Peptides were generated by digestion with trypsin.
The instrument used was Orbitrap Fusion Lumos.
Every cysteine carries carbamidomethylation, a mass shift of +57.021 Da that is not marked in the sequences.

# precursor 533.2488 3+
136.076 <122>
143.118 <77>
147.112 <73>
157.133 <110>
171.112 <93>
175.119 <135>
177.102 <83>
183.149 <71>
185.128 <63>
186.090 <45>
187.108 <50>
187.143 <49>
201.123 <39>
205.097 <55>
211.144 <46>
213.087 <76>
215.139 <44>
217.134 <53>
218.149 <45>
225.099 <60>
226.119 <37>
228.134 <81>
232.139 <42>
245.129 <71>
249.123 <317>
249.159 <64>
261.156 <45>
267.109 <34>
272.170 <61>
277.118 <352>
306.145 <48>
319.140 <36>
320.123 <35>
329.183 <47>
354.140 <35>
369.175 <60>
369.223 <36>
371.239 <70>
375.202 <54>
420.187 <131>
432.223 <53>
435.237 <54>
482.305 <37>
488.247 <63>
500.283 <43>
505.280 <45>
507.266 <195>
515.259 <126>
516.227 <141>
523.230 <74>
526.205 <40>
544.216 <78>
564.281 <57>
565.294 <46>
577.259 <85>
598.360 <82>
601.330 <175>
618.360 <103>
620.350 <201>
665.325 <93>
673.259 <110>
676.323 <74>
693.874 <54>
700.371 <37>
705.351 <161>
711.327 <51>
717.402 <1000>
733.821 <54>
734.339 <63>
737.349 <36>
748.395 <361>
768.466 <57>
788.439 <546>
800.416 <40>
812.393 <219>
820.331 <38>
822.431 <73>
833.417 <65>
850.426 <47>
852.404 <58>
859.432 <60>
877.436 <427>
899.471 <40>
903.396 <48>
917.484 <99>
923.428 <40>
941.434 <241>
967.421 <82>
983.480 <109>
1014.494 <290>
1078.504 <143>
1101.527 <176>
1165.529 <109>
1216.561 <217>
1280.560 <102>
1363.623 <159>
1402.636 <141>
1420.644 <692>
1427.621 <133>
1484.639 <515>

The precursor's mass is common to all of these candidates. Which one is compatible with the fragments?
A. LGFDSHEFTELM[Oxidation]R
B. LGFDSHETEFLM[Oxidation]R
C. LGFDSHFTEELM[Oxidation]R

A, i.e. LGFDSHEFTELM[Oxidation]R. How many b and y ions does each candidate match? 12 for A, 10 for B and 10 for C.

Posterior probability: 0.99
Assignments:
| m/z | ion |
|---|---|
| 175.119 | y1 |
| 435.237 | y3 |
| 564.281 | y4 |
| 665.325 | y5 |
| 812.393 | y6 |
| 941.434 | y7 |
| 1078.504 | y8 |
| 1165.529 | y9 |
| 1280.560 | y10 |
| 1427.621 | y11 |
| 1484.639 | y12 |
| 171.112 | b2 |
| 371.239 | y3-CH4SO |
| 500.283 | y4-CH4SO |
| 601.330 | y5-CH4SO |
| 748.395 | y6-CH4SO |
| 877.436 | y7-CH4SO |
| 923.428 | y7-H2O |
| 1014.494 | y8-CH4SO |
| 1101.527 | y9-CH4SO |
| 1216.561 | y10-CH4SO |
| 1363.623 | y11-CH4SO |
| 1420.644 | y12-CH4SO |
| 733.821 | y12-H2O²⁺ |
| 143.118 | a2 |